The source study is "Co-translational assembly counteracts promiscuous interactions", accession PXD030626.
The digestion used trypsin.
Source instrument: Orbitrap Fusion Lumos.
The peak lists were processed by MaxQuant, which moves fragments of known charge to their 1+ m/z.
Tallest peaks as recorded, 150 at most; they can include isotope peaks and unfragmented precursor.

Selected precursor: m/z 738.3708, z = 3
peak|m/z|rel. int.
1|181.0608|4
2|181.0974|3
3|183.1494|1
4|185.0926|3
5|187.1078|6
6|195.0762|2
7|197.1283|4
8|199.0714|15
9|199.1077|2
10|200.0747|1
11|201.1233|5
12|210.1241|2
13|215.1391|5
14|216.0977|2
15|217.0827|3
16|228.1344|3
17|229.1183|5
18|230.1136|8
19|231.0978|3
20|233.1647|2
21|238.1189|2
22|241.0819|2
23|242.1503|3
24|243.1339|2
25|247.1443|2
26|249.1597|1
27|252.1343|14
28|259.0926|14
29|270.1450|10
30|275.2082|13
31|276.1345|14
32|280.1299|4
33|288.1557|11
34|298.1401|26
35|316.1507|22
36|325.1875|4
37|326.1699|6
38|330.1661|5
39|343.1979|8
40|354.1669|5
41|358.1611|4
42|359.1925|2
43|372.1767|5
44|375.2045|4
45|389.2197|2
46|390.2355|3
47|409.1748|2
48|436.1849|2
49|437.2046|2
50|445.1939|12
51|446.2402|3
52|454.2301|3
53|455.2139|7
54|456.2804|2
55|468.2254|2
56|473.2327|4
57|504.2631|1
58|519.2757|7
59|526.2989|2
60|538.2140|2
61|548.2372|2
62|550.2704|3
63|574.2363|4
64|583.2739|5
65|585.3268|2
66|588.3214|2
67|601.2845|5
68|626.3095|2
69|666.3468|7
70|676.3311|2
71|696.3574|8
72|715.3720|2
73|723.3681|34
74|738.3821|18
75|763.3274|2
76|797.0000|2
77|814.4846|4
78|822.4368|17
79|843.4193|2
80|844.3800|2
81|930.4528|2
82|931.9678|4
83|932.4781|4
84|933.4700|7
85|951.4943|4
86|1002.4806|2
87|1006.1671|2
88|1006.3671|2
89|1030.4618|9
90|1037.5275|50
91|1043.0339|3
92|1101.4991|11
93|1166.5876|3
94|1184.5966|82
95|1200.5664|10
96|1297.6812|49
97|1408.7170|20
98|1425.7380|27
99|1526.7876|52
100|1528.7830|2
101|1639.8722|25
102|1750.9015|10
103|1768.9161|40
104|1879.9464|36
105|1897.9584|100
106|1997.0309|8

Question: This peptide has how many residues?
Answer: It contains 19 residues.

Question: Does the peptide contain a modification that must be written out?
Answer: Yes. Modification(s): acetylation on the N-terminus.

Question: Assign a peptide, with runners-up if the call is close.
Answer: (ac)-SSVEELTQLFSQVGFEDKK
ID confidence: very high

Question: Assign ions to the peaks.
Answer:
- y2 +KK, 275.2082
- y3 +D, 390.2355
- y4 +E, 519.2757
- y5 +F, 666.3468
- y6 +G, 723.3681
- y7 +V, 822.4368
- y9 +SQ, 1037.5275
- y10 +F, 1184.5966
- y11 +L, 1297.6812
- y12 +Q, 1425.7380
- y13 +T, 1526.7876
- y14 +L, 1639.8722
- y15 +E, 1768.9161
- y16 +E, 1897.9584
- y17 +V, 1997.0309
- b2 +(ac)-SS, 217.0827
- b3 +V, 316.1507
- b4 +E, 445.1939
- b5 +E, 574.2363
- y3-NH3++, 187.1078
- y8-NH3, 933.4700
- y10-H2O, 1166.5876
- y12-NH3, 1408.7170
- y15-H2O, 1750.9015
- y16-H2O, 1879.9464
- b2-H2O, 199.0714
- b3-H2O, 298.1401
- a3, 288.1557
- internal LT-H2O, 197.1283
- internal VE-CO, 201.1233
- internal LT, 215.1391
- internal SQ, 216.0977
- internal QV, 228.1344
- internal VE, 229.1183
- internal TQ, 230.1136
- internal EE-CO, 231.0978
- internal EE-H2O, 241.0819
- internal QL, 242.1503
- internal EL, 243.1339
- internal EE, 259.0926
- internal LTQ-H2O, 325.1875
- internal LTQ, 343.1979
- internal EEL-H2O, 354.1669
- internal VEE, 358.1611
- internal EEL, 372.1767
- internal QLF, 389.2197
- internal LTQL, 456.2804
- b2-H2O M+1, 200.0747

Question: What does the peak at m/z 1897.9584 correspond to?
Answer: Identity of m/z 1897.9584: y16 - the last 16 residues (EELTQLFSQVGFEDKK), charge 1+.